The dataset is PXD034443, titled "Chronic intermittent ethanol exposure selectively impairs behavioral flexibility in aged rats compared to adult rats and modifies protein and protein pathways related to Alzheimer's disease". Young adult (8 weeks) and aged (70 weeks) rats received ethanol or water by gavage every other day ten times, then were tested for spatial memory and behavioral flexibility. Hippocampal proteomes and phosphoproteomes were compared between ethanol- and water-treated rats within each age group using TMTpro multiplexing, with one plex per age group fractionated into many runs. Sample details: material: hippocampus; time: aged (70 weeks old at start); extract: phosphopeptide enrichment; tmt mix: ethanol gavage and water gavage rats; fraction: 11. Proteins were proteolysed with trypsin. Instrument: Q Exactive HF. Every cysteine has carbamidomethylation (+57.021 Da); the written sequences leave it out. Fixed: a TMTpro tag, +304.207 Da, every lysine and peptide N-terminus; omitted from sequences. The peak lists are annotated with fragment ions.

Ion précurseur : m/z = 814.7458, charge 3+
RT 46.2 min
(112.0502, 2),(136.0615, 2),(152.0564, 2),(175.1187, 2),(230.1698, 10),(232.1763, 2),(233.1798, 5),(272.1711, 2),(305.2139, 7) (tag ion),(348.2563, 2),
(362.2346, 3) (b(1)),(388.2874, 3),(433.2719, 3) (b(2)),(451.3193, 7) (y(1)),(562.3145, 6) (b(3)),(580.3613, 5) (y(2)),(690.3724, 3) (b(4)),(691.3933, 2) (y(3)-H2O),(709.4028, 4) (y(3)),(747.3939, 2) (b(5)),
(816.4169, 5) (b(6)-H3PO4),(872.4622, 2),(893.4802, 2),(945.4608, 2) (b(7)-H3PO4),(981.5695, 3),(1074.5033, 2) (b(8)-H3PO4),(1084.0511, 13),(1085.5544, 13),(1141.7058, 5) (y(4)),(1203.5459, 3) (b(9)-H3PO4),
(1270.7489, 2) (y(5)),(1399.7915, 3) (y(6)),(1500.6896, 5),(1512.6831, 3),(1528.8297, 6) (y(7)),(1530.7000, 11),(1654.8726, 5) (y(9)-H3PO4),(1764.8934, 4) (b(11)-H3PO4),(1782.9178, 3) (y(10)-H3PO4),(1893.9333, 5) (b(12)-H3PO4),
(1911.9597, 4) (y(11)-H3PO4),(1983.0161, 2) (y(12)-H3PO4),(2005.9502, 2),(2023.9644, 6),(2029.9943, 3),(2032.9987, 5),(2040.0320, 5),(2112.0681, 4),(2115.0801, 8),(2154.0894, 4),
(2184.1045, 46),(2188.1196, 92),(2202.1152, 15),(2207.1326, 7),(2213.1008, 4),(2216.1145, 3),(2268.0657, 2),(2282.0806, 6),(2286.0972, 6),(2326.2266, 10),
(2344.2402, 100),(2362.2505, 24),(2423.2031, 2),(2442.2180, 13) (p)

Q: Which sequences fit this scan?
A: GAEQGS[Phospho]EEEKEEK (0.99)